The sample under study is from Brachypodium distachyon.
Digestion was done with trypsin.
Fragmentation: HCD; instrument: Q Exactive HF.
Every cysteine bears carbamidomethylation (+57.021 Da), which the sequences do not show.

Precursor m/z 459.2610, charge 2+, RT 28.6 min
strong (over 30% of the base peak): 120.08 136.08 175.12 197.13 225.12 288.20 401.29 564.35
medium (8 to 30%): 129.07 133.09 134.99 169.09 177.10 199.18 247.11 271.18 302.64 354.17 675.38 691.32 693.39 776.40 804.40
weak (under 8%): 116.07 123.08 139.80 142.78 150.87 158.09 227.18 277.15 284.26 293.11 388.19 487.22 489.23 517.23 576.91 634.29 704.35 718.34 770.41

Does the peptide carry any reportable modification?
Yes. What should be reported: cyclisation to pyroglutamate on the N-terminus.

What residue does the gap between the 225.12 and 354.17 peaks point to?
Gap: 129.05 | Match: glutamate (E) | Residue mass: 129.04

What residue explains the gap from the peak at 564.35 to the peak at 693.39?
The distance between the peaks is 129.04, which fits the residue mass of glutamate (E), 129.04.

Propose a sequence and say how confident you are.
(pyro)-QIEYLIR [99%]

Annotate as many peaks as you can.
m/z 136.08: Y immonium
m/z 197.13: a2+
m/z 175.12: y1+
m/z 401.29: y3+
m/z 288.20: y2+
m/z 564.35: y4+
m/z 225.12: b2+
m/z 693.39: y5+
m/z 354.17: b3+
m/z 675.38: y5-H2O+
m/z 271.18: y2-NH3+
m/z 158.09: y1-NH3+
m/z 277.15: internal YL
m/z 517.23: b4+
m/z 293.11: internal EY
m/z 489.23: a4+

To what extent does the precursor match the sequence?
Since the calculated m/z is 459.2582, the error works out to +6.1 ppm.